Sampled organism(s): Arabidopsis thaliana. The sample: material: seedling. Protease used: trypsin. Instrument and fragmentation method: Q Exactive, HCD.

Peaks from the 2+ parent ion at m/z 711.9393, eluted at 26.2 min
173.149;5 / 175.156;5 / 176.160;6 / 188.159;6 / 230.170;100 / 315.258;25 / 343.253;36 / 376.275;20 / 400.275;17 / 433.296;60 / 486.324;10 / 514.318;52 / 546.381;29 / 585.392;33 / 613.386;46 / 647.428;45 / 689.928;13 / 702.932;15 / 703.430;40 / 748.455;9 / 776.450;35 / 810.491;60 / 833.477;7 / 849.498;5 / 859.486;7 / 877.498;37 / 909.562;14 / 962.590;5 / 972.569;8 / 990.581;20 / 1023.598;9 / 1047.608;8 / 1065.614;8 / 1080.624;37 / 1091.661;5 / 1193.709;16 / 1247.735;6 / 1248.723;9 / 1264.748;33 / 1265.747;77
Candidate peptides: {"[TMT6plex]-LGNVYTIGK[TMT6plex]": 0.99}
Mods: a TMT 6/10/11-plex tag on the N-terminus and a TMT 6/10/11-plex tag on K9; Calculated monoisotopic mass: 1421.8648 Da; Precursor mass error: -0.5 ppm; Bonds covered: 8 of 8; Observed mass: 1421.864 Da; Order not fixed by the main ion series: none
Peak annotations: 230.17 (intact tag), 315.26 (a1), 343.25 (b1), 376.28 (y1), 400.28 (b2), 433.30 (y2), 486.32 (a3), 514.32 (b3), 546.38 (y3), 585.39 (a4), 613.39 (b4), 647.43 (y4), 702.93 (precursor-H2O²⁺), 703.43 (precursor-NH3²⁺), 748.46 (a5), 776.45 (b5), 810.49 (y5), 849.50 (a6), 859.49 (b6-H2O), 877.50 (b6), 909.56 (y6), 962.59 (a7), 972.57 (b7-H2O), 990.58 (b7), 1023.60 (y7), 1047.61 (b8), 1080.62 (y8)